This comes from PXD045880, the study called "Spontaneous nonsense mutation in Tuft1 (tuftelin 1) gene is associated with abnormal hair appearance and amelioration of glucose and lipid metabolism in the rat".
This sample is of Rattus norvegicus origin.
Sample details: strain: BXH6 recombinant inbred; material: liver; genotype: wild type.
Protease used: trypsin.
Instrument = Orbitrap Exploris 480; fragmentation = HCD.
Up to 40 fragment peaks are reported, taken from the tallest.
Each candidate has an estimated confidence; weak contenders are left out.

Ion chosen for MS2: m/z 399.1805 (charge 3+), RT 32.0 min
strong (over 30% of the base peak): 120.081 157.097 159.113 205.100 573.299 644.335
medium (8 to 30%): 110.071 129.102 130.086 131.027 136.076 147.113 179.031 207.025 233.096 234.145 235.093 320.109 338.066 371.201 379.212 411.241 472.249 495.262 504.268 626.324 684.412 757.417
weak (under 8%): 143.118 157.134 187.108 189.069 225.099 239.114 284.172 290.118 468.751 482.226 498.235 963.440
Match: TMGC[Methylthio]LATTHSK (0.99)
Mods: methylthio (MMTS) blocking on C4 | Chemical formula: C47H82N14O16S3 | Theoretical neutral mass: 1194.5195 Da | Mass error: +0.1 ppm | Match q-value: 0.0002 | Source protein: 4-aminobutyrate aminotransferase, mitochondrial (Abat, P50554) | Residues: 221-231 | Protein's organism: Rattus norvegicus | Residues whose order the peaks leave open: T1-M2
Labelled peaks: imm H at 110.07; y1-H2O at 129.10; y1-NH3 at 130.09; y1 at 147.11; internal GC[Methylthio]-CO at 179.03; internal MG at 189.07; a2 at 205.10; internal GC[Methylthio] at 207.03; internal HS at 225.10; b2 at 233.10; y2 at 234.15; internal TH at 239.11; b3 at 290.12; internal GC[Methylthio]L at 320.11; internal MGC[Methylthio] at 338.07; y3 at 371.20; y7 2+ at 379.21; y4 at 472.25; y9 2+ at 482.23; y5 at 573.30; y6-H2O at 626.32; y6 at 644.34; y7 at 757.42; y9 at 963.44